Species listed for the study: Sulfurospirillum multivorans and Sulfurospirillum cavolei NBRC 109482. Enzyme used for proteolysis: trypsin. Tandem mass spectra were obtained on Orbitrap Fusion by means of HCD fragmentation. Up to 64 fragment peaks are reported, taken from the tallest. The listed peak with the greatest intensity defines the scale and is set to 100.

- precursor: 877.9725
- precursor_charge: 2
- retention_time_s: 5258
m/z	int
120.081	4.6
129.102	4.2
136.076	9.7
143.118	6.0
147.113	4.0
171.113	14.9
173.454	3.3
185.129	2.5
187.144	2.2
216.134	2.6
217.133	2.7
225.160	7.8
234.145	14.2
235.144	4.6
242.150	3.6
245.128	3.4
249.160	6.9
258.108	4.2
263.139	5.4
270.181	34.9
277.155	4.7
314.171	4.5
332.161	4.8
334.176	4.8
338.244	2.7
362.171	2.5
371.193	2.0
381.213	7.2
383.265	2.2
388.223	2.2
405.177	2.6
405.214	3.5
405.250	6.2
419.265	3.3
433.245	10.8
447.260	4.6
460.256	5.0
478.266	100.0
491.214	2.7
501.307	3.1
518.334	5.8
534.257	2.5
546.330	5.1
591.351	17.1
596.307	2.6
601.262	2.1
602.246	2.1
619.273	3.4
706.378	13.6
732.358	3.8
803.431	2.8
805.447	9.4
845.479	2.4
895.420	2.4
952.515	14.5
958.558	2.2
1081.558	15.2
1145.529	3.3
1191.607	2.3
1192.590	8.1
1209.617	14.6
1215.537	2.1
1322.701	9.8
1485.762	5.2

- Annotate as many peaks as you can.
  147.113  y1
234.145  y2
381.213  y3
478.266  y4
591.351  y5
706.378  y6
805.447  y7
952.515  y8
1081.558  y9
1209.617  y10
1322.701  y11
1485.762  y12
171.113  b2
270.181  b3
433.245  b4
546.330  b5
803.431  b7
129.102  y1-H2O
216.134  y2-H2O
460.256  y4-H2O
1191.607  y10-H2O
1192.590  y10-NH3
596.307  y10-H2O++
143.118  a2
405.250  a4
518.334  a5
217.133  int PF-CO
235.144  int VY-CO
242.150  int LQ
245.128  int PF
249.160  int YL-CO
258.108  int QE
263.139  int VY
277.155  int YL
332.161  int PFS
362.171  int FVD
371.193  int LQE
405.177  int QEF
405.214  int YLQ
491.214  int EFVD
534.257  int YLQE
120.081  immonium F
136.076  immonium Y

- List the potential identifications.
  GLVYLQEFVDIPFSK (near certain, 99%)

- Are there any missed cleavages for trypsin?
  No missed sites.

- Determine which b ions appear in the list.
  b2, b3, b4, b5 and b7.